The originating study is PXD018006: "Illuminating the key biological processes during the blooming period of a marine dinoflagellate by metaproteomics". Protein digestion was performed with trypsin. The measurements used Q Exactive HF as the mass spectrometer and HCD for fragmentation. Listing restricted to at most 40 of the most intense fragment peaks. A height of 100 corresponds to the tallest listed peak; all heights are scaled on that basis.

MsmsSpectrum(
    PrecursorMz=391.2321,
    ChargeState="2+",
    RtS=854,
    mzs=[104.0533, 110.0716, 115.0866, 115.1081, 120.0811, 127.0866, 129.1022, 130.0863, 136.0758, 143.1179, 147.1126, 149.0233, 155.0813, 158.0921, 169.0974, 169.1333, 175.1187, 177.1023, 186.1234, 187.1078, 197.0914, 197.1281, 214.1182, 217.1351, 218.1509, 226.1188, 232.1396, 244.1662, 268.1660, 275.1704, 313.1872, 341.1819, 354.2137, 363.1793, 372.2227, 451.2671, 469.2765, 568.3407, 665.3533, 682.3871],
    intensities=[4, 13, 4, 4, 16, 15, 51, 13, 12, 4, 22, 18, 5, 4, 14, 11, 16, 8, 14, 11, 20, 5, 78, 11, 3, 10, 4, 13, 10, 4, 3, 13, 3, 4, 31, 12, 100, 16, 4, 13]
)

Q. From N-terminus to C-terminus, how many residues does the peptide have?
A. Length: 8 residues.

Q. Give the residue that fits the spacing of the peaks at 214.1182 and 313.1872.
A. The match is valine (V): gap 99.0690, residue mass 99.0684.

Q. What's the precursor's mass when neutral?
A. 780.450 Da, which is the difference m/z − 1.00728 multiplied by 2.

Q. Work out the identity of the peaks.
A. 147.1126 = y1 +K, 218.1509 = y2 +A, 275.1704 = y3 +G, 372.2227 = y4 +P, 469.2765 = y5 +P, 568.3407 = y6 +V, 682.3871 = y7 +N, 214.1182 = b2 +VN, 313.1872 = b3 +V, 129.1022 = y1-H2O, 130.0863 = y1-NH3, 354.2137 = y4-H2O, 665.3533 = y7-NH3, 197.0914 = b2-NH3, 186.1234 = a2, 127.0866 = internal-PG-CO, 155.0813 = internal-PG, 169.1333 = internal-VP-CO, 197.1281 = internal-VP, 226.1188 = internal-PGA

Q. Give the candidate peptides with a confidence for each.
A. {"VNVPPGAK": 0.99}

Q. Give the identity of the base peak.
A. You are looking at y5 at m/z 469.2765, which corresponds to the last 5 residues (PPGAK), charge 1+.

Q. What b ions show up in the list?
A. b2 and b3.

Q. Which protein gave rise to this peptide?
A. WWE domain-containing protein (PCOR1329_LOCUS7823, A0ABN9Q4L1, Prorocentrum cordatum), residues 163 to 170 (shared; other genes: 1).